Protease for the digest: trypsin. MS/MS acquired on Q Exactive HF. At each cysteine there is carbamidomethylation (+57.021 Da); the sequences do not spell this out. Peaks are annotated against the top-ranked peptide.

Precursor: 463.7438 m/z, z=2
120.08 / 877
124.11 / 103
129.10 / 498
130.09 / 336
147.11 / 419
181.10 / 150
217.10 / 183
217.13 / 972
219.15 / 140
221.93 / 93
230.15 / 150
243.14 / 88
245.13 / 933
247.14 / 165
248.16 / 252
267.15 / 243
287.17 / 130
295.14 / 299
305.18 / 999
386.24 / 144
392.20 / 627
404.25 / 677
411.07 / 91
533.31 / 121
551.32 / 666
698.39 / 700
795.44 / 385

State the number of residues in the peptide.
Its length is 8 residues.

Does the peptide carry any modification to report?
No reportable modification.

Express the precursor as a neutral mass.
It comes to 925.473 Da, via (m/z − 1.00728) × 2.

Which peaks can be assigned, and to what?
{"y1 +K": 147.11, "y2 +T": 248.16, "y3 +G": 305.18, "y4 +V": 404.25, "y5 +F": 551.32, "y6 +F": 698.39, "y7 +P": 795.44, "y1-H2O": 129.10, "y1-NH3": 130.09, "y2-H2O": 230.15, "y3-H2O": 287.17, "y4-H2O": 386.24, "y5-H2O": 533.31, "PF-CO internal": 217.13, "FV-CO internal": 219.15, "PF internal": 245.13, "FV internal": 247.14, "FF-CO internal": 267.15, "FF internal": 295.14, "PFF internal": 392.20, "Imm-F": 120.08}

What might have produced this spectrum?
MPFFVGTK - 0.99

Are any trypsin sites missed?
There are none.

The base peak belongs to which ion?
What appears at m/z 305.18 is y3, namely the last 3 residues (GTK), charge 1+.

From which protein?
Fructose-1,6-bisphosphatase class 1 (fbp, B4F298, Proteus mirabilis), residues 311 to 318.